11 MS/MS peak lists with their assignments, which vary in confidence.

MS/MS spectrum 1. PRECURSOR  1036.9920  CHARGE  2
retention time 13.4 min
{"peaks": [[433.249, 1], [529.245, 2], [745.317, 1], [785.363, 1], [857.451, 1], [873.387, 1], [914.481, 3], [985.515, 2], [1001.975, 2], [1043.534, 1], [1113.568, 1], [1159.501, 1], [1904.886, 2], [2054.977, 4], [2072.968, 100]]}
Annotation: y(4) at 433.25, y(9) at 857.45, y(10) at 914.48, y(11) at 985.52, y(13) at 1113.57, y(20) at 1904.89, b(5) at 529.25, b(7) at 745.32, b(8) at 873.39, b(12) at 1159.50, precursor at 2072.97
Potential peptides:
  APC[Propionamide]VSESQSAGAGPANAATQGK: 40%

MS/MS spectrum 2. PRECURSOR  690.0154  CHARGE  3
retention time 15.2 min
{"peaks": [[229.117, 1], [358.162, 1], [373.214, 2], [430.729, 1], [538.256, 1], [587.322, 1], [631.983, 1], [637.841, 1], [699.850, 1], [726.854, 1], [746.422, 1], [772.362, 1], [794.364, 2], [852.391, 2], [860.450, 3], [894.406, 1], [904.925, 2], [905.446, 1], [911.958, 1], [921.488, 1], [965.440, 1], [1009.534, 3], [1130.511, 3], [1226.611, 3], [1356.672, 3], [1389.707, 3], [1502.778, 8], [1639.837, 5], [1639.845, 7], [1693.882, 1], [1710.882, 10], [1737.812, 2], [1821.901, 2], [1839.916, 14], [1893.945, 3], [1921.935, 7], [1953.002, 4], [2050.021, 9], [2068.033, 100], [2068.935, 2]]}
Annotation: y(6)++ at 373.21, y(7) at 860.45, y(7)++ at 430.73, y(10)++ at 587.32, y(11)++ at 637.84, y(12) at 1389.71, y(13) at 1502.78, y(14) at 1639.84, y(15) at 1710.88, y(16) at 1839.92, y(17) at 1953.00, b(2) at 229.12, b(3) at 358.16, b(7) at 794.36, b(15) at 1737.81, b(16)++ at 904.93, b(17) at 1921.94, y(15)-NH3 at 1693.88, y(16)-H2O at 1821.90, y(16)-NH3++ at 911.96, a(17) at 1893.95, precursor at 2068.03
Potential peptides:
  DLEAHIDTANKN[Deamidated]REEAIK: 98%

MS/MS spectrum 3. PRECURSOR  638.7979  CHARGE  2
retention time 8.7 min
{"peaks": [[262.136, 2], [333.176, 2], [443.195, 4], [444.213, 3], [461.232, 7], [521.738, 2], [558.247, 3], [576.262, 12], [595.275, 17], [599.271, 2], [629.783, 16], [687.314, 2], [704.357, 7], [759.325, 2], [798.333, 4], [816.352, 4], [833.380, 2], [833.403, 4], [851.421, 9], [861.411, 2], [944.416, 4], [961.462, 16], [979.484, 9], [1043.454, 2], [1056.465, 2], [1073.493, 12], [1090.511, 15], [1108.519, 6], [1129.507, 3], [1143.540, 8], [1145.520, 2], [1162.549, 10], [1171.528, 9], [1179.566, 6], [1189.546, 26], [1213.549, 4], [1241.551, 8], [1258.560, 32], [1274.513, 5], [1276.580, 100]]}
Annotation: y(2) at 262.14, y(3) at 333.18, y(4) at 461.23, y(5) at 576.26, y(6) at 704.36, y(7) at 851.42, y(8) at 979.48, y(9) at 1108.52, y(10) at 1179.57, b(7) at 816.35, b(8) at 944.42, y(4)-NH3 at 444.21, y(5)-H2O at 558.25, y(7)-H2O at 833.40, y(8)-H2O at 961.46, y(9)-H2O at 1090.51, y(10)-NH3 at 1162.55, b(7)-H2O at 798.33, precursor-H2O++ at 629.78, precursor at 1276.58
Potential peptides:
  N[Ammonia-loss]AEQFKDQADK: 75%

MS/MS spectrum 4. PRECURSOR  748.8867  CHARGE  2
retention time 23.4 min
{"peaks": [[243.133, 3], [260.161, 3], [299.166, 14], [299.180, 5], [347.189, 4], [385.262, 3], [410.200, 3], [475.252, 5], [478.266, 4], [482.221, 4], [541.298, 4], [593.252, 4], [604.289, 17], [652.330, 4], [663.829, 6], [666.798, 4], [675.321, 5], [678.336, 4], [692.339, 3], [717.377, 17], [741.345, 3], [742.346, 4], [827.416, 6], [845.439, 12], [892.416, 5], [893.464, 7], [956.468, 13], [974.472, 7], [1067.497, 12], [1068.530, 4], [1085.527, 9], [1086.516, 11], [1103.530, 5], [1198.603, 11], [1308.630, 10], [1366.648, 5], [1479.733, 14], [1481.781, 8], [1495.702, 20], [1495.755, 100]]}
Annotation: y(3) at 347.19, y(4) at 475.25, y(5) at 604.29, y(6) at 717.38, y(7) at 845.44, y(8) at 956.47, y(9) at 1085.53, y(10) at 1198.60, y(11)++ at 663.83, y(12)++ at 692.34, b(3) at 299.17, b(5) at 541.30, b(6) at 652.33, b(8) at 893.46, y(7)-H2O at 827.42, y(9)-H2O at 1067.50, y(11)-H2O at 1308.63, y(12)-NH3 at 1366.65, int. LE at 243.13, int. QLEE[Dehydrated] at 482.22
Potential peptides:
  IGQLEE[Dehydrated]QLEQEAK: 80%
  IGQLE[Dehydrated]EQLEQEAK: 5%

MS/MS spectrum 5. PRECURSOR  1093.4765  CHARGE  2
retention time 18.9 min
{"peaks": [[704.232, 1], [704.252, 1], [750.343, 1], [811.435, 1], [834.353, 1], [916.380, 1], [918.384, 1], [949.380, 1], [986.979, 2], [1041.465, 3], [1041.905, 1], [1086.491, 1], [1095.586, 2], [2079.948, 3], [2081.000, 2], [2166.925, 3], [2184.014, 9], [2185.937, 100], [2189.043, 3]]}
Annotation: y(7) at 834.35, y(8) at 949.38, b(5) at 704.23, b(7) at 916.38, precursor at 2185.94
Potential peptides:
  [Carbamidomethyl]-NQDEC[Carbamidomethyl]VIALHDC[Carbamidomethyl]NGDVNR: 30%
  NQDE[Carbamidomethyl]C[Carbamidomethyl]VIALHDC[Carbamidomethyl]NGDVNR: 5%

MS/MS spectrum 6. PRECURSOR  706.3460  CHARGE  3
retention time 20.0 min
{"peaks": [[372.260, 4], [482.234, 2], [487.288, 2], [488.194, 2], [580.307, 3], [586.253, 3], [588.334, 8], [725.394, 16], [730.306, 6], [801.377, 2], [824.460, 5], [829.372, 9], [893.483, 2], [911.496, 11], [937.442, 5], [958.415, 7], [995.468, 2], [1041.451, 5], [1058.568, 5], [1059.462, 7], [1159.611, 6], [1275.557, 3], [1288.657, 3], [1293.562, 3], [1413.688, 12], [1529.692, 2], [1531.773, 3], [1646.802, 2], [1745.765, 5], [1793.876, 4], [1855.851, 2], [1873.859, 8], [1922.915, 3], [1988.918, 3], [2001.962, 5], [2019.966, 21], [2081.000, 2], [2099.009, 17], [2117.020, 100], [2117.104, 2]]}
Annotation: y(3) at 372.26, y(4) at 487.29, y(5) at 588.33, y(6) at 725.39, y(7) at 824.46, y(8) at 911.50, y(9) at 1058.57, y(10) at 1159.61, y(10)++ at 580.31, y(11) at 1288.66, y(14) at 1531.77, y(15) at 1646.80, y(16) at 1793.88, y(17) at 1922.92, y(18) at 2019.97, b(5) at 586.25, b(7) at 730.31, b(8) at 829.37, b(9) at 958.42, b(10) at 1059.46, b(12) at 1293.56, b(14) at 1529.69, b(16) at 1745.77, b(17) at 1873.86, b(17)++ at 937.44, y(8)-H2O at 893.48, y(18)-H2O at 2001.96, b(10)-H2O at 1041.45, b(12)-H2O at 1275.56, b(17)-H2O at 1855.85, a(8) at 801.38, precursor at 2117.02, int. HTDK at 482.23
Potential peptides:
  PPEFDSGVETFSVHTDKPK: 99%

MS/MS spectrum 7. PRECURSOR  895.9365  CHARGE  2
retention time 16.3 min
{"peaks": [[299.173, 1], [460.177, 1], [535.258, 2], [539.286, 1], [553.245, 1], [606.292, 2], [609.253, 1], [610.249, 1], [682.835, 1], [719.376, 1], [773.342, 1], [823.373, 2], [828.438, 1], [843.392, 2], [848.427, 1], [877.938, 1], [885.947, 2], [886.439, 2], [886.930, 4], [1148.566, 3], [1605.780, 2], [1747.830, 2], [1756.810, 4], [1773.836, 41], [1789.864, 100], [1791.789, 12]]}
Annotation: y(4) at 535.26, y(5) at 606.29, y(6) at 719.38, y(7) at 848.43, y(13) at 1605.78, b(3) at 299.17, b(13)++ at 773.34, precursor-H2O++ at 886.93
Potential peptides:
  QGLETDNK[Carbamidomethyl]ELAC[Carbamidomethyl]EVK: 15%
  [Carbamidomethyl]-QGLETDNKELAC[Carbamidomethyl]EVK: 10%
  QGLE[Carbamidomethyl]TDNKELAC[Carbamidomethyl]EVK: 5%
  QGLETD[Carbamidomethyl]NKELAC[Carbamidomethyl]EVK: 5%

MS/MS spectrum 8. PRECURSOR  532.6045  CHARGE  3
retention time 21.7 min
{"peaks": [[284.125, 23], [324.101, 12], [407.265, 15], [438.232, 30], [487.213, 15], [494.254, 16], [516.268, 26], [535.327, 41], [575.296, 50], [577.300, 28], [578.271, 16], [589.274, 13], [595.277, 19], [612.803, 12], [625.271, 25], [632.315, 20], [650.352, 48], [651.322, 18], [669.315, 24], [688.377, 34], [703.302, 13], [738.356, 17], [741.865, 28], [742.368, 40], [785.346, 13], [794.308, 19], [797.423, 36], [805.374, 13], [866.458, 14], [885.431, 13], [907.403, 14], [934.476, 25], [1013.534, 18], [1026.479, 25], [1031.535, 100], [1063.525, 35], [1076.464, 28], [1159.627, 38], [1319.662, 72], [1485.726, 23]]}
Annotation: y(3) at 407.27, y(4) at 535.33, y(5) at 650.35, y(6) at 797.42, y(7) at 934.48, y(8) at 1031.54, y(8)++ at 516.27, y(9) at 1159.63, y(10) at 1319.66, y(11)++ at 741.87, b(9)++ at 595.28, int. YC[Carbamidomethyl] at 324.10, int. PHFN[Deamidated]Q at 625.27, int. PHFN[Deamidated]QL at 738.36, y(11)++ isotope at 742.37
Potential peptides:
  IYC[Carbamidomethyl]KPHFN[Deamidated]QLFK: 98%

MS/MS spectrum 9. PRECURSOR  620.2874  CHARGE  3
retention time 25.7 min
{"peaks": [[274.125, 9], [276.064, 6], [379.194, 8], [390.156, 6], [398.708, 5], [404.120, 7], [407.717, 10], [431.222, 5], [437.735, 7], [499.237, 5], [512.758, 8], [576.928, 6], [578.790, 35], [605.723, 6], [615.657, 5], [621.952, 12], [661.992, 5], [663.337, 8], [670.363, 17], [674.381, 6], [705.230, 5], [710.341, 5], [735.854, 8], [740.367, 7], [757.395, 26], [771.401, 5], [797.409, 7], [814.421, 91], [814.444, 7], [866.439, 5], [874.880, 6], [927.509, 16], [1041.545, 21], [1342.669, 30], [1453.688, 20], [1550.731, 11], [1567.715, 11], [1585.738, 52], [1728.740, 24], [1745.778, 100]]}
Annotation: y(5) at 670.36, y(6) at 757.40, y(6)++ at 379.19, y(7) at 814.42, y(7)++ at 407.72, y(8) at 927.51, y(9) at 1041.55, y(10)++ at 578.79, y(11) at 1342.67, y(12)++ at 735.85, y(13) at 1585.74, y(14) at 1745.78, b(2) at 274.13, y(6)-NH3 at 740.37, y(7)-H2O++ at 398.71, y(9)-NH3++ at 512.76, y(12)-NH3 at 1453.69, y(13)-H2O at 1567.72, y(14)-NH3 at 1728.74, int. C[Carbamidomethyl]D at 276.06
Potential peptides:
  IC[Carbamidomethyl]DQWDNLGSLTH[Carbamidomethyl]SR: 70%

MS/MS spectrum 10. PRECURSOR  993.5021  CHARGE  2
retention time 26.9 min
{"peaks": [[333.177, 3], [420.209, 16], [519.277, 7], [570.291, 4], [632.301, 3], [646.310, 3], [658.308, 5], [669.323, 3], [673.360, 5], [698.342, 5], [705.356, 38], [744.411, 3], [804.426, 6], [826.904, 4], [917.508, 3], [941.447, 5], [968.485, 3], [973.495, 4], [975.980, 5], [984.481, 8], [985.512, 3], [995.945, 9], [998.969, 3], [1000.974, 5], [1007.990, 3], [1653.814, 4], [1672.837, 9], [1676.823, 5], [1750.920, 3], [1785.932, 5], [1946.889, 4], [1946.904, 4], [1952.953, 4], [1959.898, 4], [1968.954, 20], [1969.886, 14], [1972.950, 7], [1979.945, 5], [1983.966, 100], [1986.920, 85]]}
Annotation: y(3) at 333.18, y(4) at 420.21, y(5) at 519.28, y(6) at 705.36, y(7) at 804.43, y(8) at 917.51, y(14) at 1672.84, y(15) at 1785.93, b(5) at 570.29, b(6) at 698.34, b(8) at 941.45, b(14) at 1653.81, precursor-H2O++ at 984.48
Potential peptides:
  EAIQQQQN[Deamidated]QLVWVSEGK: 90%
  EAIQQQQ[Deamidated]NQLVWVSEGK: 5%

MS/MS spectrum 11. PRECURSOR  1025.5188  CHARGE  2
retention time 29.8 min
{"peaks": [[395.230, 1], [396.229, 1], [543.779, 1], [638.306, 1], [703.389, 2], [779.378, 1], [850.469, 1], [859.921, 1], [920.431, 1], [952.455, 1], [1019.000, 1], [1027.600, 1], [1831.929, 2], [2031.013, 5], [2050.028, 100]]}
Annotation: y(3) at 395.23, y(5) at 638.31, y(7) at 850.47, y(15)++ at 859.92, y(16) at 1831.93, b(7) at 703.39, b(17)++ at 952.46, y(13)-NH3++ at 779.38, precursor at 2050.03
Potential peptides:
  FAIGSQVSEH[Carbamidomethyl]SIVQDFTK: 30%
  FAIGSQVSE[Carbamidomethyl]HSIVQDFTK: 10%

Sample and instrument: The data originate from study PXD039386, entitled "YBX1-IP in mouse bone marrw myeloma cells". Taxon: Mus musculus. Sample details: material: bone marrow myeloma cells; treatment: immunoprecipitation with anti-YBX1 antibody; extract: YBX1 immunoprecipitate, in-gel trypsin digest. enzyme=trypsin. Measured on Q Exactive HF (CID).